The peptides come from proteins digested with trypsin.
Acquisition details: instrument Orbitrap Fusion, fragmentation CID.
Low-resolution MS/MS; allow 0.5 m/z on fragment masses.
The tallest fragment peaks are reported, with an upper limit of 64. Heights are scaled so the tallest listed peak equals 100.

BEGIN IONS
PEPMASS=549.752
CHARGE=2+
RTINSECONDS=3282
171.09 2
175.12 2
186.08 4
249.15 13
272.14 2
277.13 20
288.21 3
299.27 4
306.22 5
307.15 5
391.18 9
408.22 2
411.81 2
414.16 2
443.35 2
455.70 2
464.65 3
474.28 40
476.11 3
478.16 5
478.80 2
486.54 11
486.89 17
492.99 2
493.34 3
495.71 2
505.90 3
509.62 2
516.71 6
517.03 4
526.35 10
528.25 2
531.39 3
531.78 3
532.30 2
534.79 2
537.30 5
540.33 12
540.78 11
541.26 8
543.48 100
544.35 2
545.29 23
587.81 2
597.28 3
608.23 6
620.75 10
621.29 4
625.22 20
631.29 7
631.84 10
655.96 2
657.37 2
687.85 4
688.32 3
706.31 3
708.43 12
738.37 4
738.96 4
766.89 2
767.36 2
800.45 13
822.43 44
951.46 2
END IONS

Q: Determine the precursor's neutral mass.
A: 1097.489 Da, which is the difference m/z − 1.00728 multiplied by 2.

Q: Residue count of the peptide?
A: It contains 9 residues.

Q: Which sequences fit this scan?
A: FENYAPMAR
P(correct): 0.99

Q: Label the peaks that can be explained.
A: y1+ 175.12, a2+ 249.15, b2+ 277.13, b3+ 391.18, y4+ 474.28, b4-NH3+ 537.30, prec-H2O++ 540.78, y5+ 545.29, a5+ 597.28, b5-NH3+ 608.23, b5+ 625.22, y6+ 708.43, y7+ 822.43, y8+ 951.46

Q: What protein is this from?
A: Flavin reductase like domain-containing protein (AB1Y20_000628, A0AB34KAY5), residues 215 to 223.